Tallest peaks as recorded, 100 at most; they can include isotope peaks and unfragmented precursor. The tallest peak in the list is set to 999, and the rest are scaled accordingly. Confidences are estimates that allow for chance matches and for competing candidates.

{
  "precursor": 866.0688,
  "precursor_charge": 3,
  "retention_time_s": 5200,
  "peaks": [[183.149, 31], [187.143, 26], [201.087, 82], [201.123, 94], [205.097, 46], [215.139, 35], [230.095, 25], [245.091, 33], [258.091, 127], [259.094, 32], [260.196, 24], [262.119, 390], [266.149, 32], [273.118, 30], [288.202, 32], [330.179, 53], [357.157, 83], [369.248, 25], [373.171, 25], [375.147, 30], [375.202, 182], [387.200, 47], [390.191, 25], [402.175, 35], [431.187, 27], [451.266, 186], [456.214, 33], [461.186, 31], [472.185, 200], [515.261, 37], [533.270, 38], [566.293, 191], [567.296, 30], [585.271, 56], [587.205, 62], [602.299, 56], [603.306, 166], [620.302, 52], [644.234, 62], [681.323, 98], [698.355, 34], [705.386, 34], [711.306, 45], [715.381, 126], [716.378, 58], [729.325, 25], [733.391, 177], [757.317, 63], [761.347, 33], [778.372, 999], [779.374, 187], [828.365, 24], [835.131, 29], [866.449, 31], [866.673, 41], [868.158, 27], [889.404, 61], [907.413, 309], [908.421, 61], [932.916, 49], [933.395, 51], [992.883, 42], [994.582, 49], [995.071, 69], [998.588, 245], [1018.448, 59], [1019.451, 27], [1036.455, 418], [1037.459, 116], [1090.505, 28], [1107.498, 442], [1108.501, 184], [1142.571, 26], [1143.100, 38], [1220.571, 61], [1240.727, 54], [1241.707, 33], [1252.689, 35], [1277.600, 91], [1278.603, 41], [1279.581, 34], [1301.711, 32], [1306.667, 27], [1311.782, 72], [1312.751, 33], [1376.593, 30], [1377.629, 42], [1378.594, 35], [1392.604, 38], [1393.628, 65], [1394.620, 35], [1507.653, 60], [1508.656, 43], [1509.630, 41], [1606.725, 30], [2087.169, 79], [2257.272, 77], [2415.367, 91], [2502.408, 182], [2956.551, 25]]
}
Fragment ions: 201.087 AE internal; 201.123 b(2); 205.097 FG internal; 230.095 PC[+57.0215]-CO internal; 258.091 PC[+57.0215] internal; 259.094 EE internal; 273.118 GSQ internal; 288.202 y(2); 330.179 b(3)-H2O; 357.157 PC[+57.0215]V internal; 387.200 b(4)-H2O; 451.266 y(3); 472.185 PC[+57.0215]VD internal; 566.293 y(4); 567.296 y(4) 13C; 602.299 b(6)-H2O; 620.302 b(6); 644.234 PC[+57.0215]VDN[+0.9840]G internal; 681.323 y(5); 715.381 b(7)-H2O; 716.378 b(7)-H2O 13C; 733.391 b(7); 761.347 y(6)-NH3; 778.372 y(6); 779.374 y(6) 13C; 889.404 y(7)-H2O; 907.413 y(7); 908.421 y(7) 13C; 1018.448 y(8)-H2O; 1019.451 y(8)-H2O 13C; 1036.455 y(8); 1037.459 y(8) 13C; 1107.498 y(9); 1108.501 y(9) 13C; 1220.571 y(10); 1277.600 y(11); 1278.603 y(11) 13C; 1507.653 y(13); 1508.656 y(13) 13C; 1606.725 y(14)
Best candidate: SLFGSQLPC[+57.0215]VDN[+0.9840]GLAEEPDDYLR
ID confidence: probable, 95%
PTMs: carbamidomethylation on C9 and deamidation on N12
Calculated monoisotopic mass: 2595.1799 Da
Precursor mass error: +1.8 ppm
Share of listed intensity explained: 60%
Source protein: SSD domain-containing protein (SMACR_00676, A0A8S8ZV52)
Location: 46-68
Precursor neutral mass: 2595.185 Da
Order not shown by the fragments: S1-L2, F3-Q6, P8-C9, D11-N12, L22-R23

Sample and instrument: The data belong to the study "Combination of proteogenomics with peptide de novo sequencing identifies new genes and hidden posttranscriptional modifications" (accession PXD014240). The sample originates from Sordaria macrospora. Sample conditions: strain: R19027 (wild type); genotype: wild type; genome: PRJNA391581; material: mycelium; time: 7 days; medium: BMM liquid medium; method: trypsin digestion, pH 8. Digestion: trypsin.